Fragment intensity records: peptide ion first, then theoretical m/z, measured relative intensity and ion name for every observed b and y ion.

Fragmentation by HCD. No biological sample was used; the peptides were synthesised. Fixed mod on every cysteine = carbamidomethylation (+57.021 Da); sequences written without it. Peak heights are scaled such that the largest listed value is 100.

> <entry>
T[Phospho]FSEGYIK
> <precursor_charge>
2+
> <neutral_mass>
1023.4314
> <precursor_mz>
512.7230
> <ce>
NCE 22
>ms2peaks
[147.113,38] y1;[260.197,11] y2;[329.090,22] b2;[422.216,23] y7++;[480.282,19] y4
[609.324,26] y5;[696.356,100] y6;[843.425,25] y7

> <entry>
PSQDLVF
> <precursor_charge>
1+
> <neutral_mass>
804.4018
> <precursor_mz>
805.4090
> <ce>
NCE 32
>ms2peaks
[185.092,8] b2;[313.151,24] b3;[428.178,100] b4;[541.262,56] b5;[640.330,17] b6

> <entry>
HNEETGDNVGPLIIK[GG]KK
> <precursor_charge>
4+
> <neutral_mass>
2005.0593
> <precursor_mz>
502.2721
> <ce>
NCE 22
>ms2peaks
[252.109,2] b2;[306.125,3] b5++;[370.585,1] y9+++;[381.152,4] b3;[392.149,1] b7++
[408.599,2] y10+++;[449.170,4] b8++;[477.329,9] y7++;[498.704,6] b9++;[499.631,2] y13+++
[505.840,100] y8++;[510.194,14] b4;[517.346,1] y3;[555.374,23] y9++;[611.242,7] b5
[612.395,19] y10++;[630.430,2] y4;[668.263,6] b6;[669.909,7] y11++;[698.420,9] y12++
[743.514,1] y5;[748.943,1] y13++;[783.290,11] b7;[897.333,17] b8;[1010.672,1] y8

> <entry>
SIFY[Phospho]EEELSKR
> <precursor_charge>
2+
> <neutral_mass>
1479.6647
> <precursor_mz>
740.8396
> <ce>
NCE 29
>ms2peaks
[175.119,13] y1;[201.123,23] b2;[303.214,5] y2;[348.192,7] b3;[390.246,19] y3
[503.330,13] y4;[567.247,12] y8++;[591.221,5] b4;[632.373,13] y5;[640.782,100] y9++
[697.324,6] y10++;[720.264,2] b5;[761.415,16] y6;[849.307,2] b6;[890.458,24] y7
[978.349,3] b7;[1133.487,28] y8;[1280.556,36] y9